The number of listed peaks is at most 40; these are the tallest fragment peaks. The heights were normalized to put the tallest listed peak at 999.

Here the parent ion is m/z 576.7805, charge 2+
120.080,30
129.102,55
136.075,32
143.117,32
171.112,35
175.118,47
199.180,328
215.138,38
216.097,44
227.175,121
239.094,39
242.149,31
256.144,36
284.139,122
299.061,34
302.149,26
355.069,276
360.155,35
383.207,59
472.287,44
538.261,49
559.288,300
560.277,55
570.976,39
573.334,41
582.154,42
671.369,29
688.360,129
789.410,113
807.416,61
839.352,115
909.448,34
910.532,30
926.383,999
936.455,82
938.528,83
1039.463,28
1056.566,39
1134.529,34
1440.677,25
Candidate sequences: {"LISGEEDFSR": "probable, 90%"}
Modified residues: none
Formula: C49H77N13O19
Theoretical neutral mass: 1151.5459 Da
Precursor mass error: +0.5 ppm
Bonds covered: 4 of 9
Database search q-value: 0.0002
Protein's organism: Mus musculus
Assignments: 175.118 is y1, 839.352 is y7, 926.383 is y8, 1039.463 is y9, 227.175 is b2, 199.180 is a2, 120.080 is F immonium

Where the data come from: The sample was obtained from Mus musculus. Short-term expanded CD4+ T cells were lysed in n-dodecyl-β-maltoside buffer. Affinity purification was on Strep-Tactin beads with D-biotin elution, then tryptic digestion. Analysis was on an Orbitrap Fusion Lumos using DDA HCD for the spectral library and SWATH-MS for quantification. Proteolysis: trypsin. MS/MS acquired on Orbitrap Fusion Lumos. Multiply charged fragments may be listed at their singly charged m/z, since the data were charge-deconvoluted.